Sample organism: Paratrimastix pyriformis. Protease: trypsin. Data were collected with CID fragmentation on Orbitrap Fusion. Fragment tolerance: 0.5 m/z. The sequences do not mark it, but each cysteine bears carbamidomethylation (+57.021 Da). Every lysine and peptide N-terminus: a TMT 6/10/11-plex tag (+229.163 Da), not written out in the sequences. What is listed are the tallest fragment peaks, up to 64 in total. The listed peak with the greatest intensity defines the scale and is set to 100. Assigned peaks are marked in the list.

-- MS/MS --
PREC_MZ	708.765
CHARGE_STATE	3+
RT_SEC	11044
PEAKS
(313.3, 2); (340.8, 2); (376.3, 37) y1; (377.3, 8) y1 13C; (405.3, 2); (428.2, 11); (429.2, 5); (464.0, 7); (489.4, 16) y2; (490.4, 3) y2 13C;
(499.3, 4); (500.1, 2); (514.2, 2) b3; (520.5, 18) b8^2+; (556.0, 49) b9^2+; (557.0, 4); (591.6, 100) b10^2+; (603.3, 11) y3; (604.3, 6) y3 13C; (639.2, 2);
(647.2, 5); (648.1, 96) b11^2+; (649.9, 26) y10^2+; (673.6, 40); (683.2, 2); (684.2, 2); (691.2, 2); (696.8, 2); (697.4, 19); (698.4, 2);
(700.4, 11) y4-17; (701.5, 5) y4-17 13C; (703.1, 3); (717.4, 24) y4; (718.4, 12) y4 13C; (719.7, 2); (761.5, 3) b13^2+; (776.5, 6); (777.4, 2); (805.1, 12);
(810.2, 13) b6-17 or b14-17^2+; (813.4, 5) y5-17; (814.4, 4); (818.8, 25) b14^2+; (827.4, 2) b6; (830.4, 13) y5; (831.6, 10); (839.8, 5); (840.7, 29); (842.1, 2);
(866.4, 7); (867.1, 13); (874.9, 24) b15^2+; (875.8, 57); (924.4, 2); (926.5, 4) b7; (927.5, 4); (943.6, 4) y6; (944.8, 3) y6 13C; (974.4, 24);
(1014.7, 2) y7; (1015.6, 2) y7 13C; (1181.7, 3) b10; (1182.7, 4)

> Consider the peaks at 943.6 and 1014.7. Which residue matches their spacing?
Subtraction gives 71.1, which matches the residue mass of alanine (A) (71.0).

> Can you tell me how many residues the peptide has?
16 amino acid residues.

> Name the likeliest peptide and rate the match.
AVNPSEVLAALLNNLK (prob. 99%)

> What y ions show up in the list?
y1, y2, y3, y4, y5, y6, y7 and y10.

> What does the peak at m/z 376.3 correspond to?
That's y1 at m/z 376.3, in other words the last residue (K), charge 1+.

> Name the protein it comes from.
Splicing factor 3B subunit 1 (PAPYR_8984, A0ABQ8UEZ7), residues 641 to 656.